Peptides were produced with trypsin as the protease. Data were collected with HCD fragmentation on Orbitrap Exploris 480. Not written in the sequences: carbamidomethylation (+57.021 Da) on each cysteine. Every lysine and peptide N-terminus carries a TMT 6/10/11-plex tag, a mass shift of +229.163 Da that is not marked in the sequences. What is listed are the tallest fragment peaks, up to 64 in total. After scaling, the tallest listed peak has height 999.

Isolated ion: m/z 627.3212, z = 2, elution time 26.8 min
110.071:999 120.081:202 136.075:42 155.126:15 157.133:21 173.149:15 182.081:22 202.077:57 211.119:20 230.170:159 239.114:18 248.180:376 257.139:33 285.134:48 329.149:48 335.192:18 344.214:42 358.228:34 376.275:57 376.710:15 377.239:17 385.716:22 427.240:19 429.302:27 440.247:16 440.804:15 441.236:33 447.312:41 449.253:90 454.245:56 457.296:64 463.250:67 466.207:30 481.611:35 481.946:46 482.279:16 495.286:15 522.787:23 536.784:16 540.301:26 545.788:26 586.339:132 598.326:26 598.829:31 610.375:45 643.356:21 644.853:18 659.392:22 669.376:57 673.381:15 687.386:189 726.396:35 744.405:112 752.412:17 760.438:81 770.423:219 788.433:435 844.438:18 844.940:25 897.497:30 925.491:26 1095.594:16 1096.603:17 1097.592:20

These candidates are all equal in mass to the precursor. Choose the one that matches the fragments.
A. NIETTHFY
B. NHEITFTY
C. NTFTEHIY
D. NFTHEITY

NIETTHFY (A).

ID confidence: high
Labelled peaks:
ion	m/z
imm(H)	110.071
imm(F)	120.081
imm(Y)	136.075
y1	182.081
int TH-CO	211.119
cleaved tag	230.170
int TH	239.114
int HF-CO	257.139
int HF	285.134
y2	329.149
b1	344.214
a2	429.302
b6-H2O^2+	454.245
b2	457.296
b6^2+	463.250
y3	466.207
b7^2+	536.784
b3	586.339
a4	659.392
b4-H2O	669.376
b4	687.386
a5	760.438
b5-H2O	770.423
b5	788.433
a6	897.497
b6	925.491